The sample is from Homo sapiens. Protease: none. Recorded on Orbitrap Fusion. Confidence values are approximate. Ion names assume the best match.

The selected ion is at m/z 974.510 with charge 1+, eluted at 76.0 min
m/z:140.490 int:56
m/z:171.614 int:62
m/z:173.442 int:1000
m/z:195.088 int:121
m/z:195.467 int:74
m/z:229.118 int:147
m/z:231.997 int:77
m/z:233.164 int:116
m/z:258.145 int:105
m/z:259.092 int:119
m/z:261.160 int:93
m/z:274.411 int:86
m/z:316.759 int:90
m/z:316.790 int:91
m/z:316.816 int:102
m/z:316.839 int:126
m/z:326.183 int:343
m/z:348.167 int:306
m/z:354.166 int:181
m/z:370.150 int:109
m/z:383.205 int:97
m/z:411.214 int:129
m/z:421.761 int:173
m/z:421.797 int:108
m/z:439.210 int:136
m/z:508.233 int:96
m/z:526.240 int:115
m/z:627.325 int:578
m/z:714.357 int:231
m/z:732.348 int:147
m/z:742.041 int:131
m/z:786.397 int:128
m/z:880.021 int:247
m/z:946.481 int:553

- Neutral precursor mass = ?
  973.503 Da, obtained as 1 × (m/z − 1.00728).

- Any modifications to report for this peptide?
  No.

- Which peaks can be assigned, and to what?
  a2 = 233.164, b2 = 261.160, y3 = 326.183, y4 = 383.205, internal-PFGH = 439.210, y6 = 627.325, y7 = 714.357, b7 = 786.397

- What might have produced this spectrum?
  FISPFGHGL (confident)

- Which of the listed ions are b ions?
  b2 and b7.